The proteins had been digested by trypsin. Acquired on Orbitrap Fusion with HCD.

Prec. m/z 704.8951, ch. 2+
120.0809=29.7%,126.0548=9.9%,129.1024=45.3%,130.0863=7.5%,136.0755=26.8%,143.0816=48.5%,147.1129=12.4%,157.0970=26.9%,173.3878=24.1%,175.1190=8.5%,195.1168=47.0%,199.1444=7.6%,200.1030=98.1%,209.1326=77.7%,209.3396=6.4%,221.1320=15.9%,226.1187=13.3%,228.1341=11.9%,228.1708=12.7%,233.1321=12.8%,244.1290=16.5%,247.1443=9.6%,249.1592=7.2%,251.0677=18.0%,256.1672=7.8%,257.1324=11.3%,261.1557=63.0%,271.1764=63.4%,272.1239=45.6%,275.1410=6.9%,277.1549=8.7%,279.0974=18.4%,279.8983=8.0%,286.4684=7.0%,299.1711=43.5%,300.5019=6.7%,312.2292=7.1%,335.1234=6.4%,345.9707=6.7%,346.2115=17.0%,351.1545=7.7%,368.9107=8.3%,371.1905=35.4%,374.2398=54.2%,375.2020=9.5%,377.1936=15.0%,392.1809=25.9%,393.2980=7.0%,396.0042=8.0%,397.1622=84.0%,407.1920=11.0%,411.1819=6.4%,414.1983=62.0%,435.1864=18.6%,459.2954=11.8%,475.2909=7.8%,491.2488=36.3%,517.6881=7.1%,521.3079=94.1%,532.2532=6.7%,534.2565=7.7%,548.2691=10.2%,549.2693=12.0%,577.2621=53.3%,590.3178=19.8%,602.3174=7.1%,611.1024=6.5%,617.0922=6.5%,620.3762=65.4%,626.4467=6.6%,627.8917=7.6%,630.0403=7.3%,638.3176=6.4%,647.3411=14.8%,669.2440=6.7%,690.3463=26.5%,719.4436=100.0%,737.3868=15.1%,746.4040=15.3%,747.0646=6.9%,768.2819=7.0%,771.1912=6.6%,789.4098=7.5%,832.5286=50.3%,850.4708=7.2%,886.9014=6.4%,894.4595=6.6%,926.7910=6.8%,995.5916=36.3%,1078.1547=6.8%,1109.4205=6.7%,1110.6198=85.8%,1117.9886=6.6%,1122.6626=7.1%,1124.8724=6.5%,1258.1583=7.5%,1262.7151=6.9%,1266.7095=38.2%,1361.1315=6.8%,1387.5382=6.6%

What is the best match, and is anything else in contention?
[Carbamyl]-VGVDYIVVFLNK
Assignment confidence: strong

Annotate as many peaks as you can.
147.1129 [y1 +K]; 261.1557 [y2 +N]; 374.2398 [y3 +L]; 521.3079 [y4 +F]; 620.3762 [y5 +V]; 719.4436 [y6 +V]; 832.5286 [y7 +I]; 995.5916 [y8 +Y]; 1110.6198 [y9 +D]; 1266.7095 [y11 +GV]; 143.0816 [b1 +[Carbamyl]-V]; 200.1030 [b2 +G]; 299.1711 [b3 +V]; 414.1983 [b4 +D]; 577.2621 [b5 +Y]; 690.3463 [b6 +I]; 789.4098 [b7 +V]; 129.1024 [y1-18]; 130.0863 [y1-17]; 244.1290 [y2-17]; 271.1764 [a3]; 549.2693 [a5]; 157.0970 [int(GV)]; 199.1444 [int(VV)]; 228.1341 [int(LN)]; 247.1443 [int(VF)]; 249.1592 [int(YI-28)]; 272.1239 [int(GVD)]; 277.1549 [int(YI)]; 279.0974 [int(DY)]; 312.2292 [int(IVV)]; 346.2115 [int(VVF)]; 375.2020 [int(FLN)]; 392.1809 [int(DYI)]; 435.1864 [int(GVDY)]; 459.2954 [int(IVVF)]; 475.2909 [int(YIVV)]; 491.2488 [int(VDYI)]; 120.0809 [immonium F]; 136.0755 [immonium Y]

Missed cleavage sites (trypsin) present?
Zero missed sites.

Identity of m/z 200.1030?
mz=200.1030; ion=b2; description=the first 2 residues (VG), charge 1+

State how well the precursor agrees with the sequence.
Expected m/z 704.8954; deviation -0.4 ppm.

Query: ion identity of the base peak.
It is y6 at m/z 719.4436: the last 6 residues (VVFLNK), charge 1+.